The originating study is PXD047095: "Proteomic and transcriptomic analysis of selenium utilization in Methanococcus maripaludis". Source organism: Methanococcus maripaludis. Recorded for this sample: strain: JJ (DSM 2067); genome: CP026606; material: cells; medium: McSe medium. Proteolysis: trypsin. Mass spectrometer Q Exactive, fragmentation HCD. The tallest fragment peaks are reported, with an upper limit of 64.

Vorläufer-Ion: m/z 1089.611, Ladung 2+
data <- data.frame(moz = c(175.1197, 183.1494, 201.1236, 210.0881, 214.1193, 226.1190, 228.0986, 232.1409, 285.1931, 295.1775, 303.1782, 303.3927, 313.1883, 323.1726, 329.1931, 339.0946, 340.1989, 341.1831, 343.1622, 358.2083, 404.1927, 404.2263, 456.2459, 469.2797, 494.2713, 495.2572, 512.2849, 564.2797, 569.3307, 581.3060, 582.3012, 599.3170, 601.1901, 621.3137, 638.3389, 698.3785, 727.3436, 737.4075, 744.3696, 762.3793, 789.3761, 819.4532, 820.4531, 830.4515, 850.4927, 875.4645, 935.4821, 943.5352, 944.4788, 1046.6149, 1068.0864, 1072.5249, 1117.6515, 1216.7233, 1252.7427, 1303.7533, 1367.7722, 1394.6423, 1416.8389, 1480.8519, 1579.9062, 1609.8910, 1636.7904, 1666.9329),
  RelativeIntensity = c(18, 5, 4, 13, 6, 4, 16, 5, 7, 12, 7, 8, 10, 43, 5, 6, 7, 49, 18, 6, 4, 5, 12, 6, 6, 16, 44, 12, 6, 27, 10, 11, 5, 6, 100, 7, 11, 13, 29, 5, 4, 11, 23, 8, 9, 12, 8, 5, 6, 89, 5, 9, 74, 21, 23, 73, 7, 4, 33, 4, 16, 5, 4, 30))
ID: (+57.02)-VGEILELDPVLISNQVVQR (prob. 0.35)
Neutral mass: 2177.207 Da
Identified fragments:
175.12: y1
214.12: b2
303.18: y2
343.16: b3
456.25: b4
569.33: b5
698.38: b6
830.45: y7
943.54: y8
1252.74: y11
1367.77: y12
1480.85: y13
1609.89: y14